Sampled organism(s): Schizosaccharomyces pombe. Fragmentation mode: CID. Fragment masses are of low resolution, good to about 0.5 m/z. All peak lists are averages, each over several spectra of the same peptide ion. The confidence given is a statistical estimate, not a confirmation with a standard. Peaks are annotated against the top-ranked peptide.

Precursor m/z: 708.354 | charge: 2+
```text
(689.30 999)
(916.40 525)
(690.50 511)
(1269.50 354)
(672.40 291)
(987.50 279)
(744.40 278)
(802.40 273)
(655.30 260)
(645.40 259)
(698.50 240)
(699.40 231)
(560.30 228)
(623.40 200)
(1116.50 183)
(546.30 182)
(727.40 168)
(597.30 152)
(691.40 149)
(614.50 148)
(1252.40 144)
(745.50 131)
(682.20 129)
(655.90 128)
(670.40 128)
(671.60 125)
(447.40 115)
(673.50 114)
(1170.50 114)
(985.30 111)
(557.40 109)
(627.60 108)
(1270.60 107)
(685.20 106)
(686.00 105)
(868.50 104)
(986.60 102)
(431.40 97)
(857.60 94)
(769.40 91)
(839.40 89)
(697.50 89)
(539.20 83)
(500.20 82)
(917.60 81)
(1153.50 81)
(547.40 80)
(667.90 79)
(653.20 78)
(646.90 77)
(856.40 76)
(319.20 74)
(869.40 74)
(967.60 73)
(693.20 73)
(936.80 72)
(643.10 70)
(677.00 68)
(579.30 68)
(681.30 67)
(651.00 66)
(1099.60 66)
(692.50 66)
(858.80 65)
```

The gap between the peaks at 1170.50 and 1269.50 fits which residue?
The separation is 99.00, consistent with valine (V) at residue mass 99.07.

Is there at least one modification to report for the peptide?
The answer is no.

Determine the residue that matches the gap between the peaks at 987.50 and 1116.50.
It works out to 129.00, which fits glutamate (E) (residue mass 129.04).

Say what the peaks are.
560.30 = y5; 689.30 = y6; 802.40 = y7; 916.40 = y8; 987.50 = y9; 1116.50 = y10; 623.40 = y11 2+; 500.20 = b5; 727.40 = b7; 856.40 = b8; 985.30 = b9; 1170.50 = b11; 1269.50 = b12; 597.30 = b6-NH3; 839.40 = b8-NH3; 1153.50 = b11-NH3; 917.60 = y8 isotope; 1270.60 = b12 isotope

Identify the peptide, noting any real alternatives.
GIEEANIEENAVK
Reliability: firm, 99%
Not ruled out: -

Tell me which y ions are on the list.
y5, y6, y7, y8, y9, y10 and y11.